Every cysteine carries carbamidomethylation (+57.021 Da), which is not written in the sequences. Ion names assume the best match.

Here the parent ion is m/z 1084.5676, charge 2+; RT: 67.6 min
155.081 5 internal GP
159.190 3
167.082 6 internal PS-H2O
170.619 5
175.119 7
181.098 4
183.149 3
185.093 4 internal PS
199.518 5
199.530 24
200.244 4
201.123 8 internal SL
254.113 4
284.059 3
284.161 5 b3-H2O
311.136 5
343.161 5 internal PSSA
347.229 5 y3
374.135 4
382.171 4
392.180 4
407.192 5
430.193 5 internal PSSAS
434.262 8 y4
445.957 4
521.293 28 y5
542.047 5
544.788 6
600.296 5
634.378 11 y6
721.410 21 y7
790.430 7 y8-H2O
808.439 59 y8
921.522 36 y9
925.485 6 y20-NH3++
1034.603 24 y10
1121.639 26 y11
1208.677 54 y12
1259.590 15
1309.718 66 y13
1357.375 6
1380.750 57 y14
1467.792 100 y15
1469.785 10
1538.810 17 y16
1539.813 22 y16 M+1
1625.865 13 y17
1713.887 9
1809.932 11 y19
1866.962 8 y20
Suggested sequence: TSLGPSSASATSSLLSSLSSSIK - confident
PTMs: none
Chemical formula: C90H158N24O37
Matched intensity: 81%
Backbone bonds with an ion: 17 of 22
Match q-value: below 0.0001
Measured neutral mass: 2167.121 Da

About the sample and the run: Organism of origin: Schistosoma mansoni. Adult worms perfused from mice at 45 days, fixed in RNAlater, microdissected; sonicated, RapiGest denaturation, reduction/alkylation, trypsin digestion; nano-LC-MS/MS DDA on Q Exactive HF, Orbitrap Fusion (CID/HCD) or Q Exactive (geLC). Experimental condition: material: esophageal fragment; time: adult, 45 days after mouse infection. Enzymatic digestion was performed using trypsin.